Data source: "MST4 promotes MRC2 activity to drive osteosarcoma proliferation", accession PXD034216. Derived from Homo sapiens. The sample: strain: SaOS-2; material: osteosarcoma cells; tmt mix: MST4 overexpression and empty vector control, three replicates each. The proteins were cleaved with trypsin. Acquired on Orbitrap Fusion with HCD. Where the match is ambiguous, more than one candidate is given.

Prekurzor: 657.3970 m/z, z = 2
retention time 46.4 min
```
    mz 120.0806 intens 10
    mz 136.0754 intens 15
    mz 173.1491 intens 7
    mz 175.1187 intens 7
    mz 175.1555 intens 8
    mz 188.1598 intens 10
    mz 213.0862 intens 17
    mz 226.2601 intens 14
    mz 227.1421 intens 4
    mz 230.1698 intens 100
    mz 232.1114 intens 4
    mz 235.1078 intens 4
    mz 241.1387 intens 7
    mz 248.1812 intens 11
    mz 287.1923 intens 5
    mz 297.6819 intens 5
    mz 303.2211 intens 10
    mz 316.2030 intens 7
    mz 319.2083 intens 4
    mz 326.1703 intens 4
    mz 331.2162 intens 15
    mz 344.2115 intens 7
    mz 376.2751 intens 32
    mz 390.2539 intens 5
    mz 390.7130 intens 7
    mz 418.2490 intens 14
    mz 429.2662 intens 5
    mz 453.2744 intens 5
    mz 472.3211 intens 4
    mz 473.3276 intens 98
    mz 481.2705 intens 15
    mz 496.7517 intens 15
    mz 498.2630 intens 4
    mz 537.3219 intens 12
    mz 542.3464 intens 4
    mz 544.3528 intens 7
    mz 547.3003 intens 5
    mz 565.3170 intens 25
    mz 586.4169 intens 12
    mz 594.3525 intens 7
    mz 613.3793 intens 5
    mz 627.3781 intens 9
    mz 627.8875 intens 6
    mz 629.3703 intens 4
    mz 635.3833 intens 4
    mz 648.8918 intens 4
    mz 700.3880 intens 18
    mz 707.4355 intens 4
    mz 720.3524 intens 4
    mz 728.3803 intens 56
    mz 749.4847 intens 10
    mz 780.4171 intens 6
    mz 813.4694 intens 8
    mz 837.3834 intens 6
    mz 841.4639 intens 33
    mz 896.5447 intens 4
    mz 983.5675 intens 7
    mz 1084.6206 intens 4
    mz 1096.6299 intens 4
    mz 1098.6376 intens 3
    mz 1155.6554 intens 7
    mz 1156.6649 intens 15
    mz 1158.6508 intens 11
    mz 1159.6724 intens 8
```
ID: [+229.1629]-TSFYLPK[+229.1629] 99%
Modified residues: a TMT 6/10/11-plex tag on the N-terminus and a TMT 6/10/11-plex tag on K7 | Molecular formula: C58[13C]8H102N10[15N]2O15 | Theoretical neutral mass: 1312.7797 Da | From protein: Ras association domain-containing protein 1 (RASSF1, Q9NS23) | Location: 206-212 | Measured neutral mass: 1312.779 Da | Residues the ladder does not order: none
Marked peaks: y1 at 376.2751, y2 at 473.3276, y3 at 586.4169, y5 at 896.5447, y6 at 983.5675, b1 at 331.2162, b2 at 418.2490, b3 at 565.3170, b4 at 728.3803, b5 at 841.4639, a1 at 303.2211, a2 at 390.2539, a3 at 537.3219, a4 at 700.3880, a5 at 813.4694, internal SF at 235.1078, immonium F at 120.0806, immonium Y at 136.0754, cleaved tag at 230.1698